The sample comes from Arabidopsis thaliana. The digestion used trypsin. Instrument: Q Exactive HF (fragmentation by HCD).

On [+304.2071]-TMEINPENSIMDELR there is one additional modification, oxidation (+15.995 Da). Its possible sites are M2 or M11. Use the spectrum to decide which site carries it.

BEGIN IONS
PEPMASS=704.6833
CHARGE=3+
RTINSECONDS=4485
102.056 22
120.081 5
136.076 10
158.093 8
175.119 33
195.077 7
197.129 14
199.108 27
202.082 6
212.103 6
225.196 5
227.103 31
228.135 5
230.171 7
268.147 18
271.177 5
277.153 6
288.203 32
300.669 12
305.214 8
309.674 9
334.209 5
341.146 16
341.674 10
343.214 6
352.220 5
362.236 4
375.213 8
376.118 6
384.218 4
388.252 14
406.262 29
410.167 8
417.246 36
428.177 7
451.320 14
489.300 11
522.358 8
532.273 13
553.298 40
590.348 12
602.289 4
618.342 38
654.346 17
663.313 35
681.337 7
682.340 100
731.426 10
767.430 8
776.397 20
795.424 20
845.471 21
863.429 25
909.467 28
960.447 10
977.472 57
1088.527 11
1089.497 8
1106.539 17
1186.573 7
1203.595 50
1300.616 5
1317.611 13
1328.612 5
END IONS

The modification sits at M2, so the peptide is [+304.2071]-TM[+15.9949]EINPENSIMDELR. The ions b2 at 553.298, b3 at 682.340 and y8 at 977.472 fit M2 and not M11.

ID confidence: 99%
Annotation: b3 (682.340), y8 (977.472), b2 (553.298), b3-CH4SO (618.342), y3 (417.246), y5 (663.313), y1 (175.119), y2 (288.203), PE internal (227.103), b1 (406.262), b5 (909.467), PE-CO internal (199.108), y7 (863.429), Imm-E (102.056), b5-CH4SO (845.471), y6 (776.397), b4 (795.424), a3 (654.346), NPE internal (341.146), y11 (1317.611), y4 (532.273), b2-CH4SO (489.300), y8-NH3 (960.447), b4-CH4SO (731.426), a4 (767.430), y1-NH3 (158.093), intact tag (305.214), y9-NH3 (1089.497), PENS internal (428.177), MDE internal (376.118), NS internal (202.082), NP internal (212.103), y2-NH3 (271.177), IN internal (228.135), y10^2 (602.289)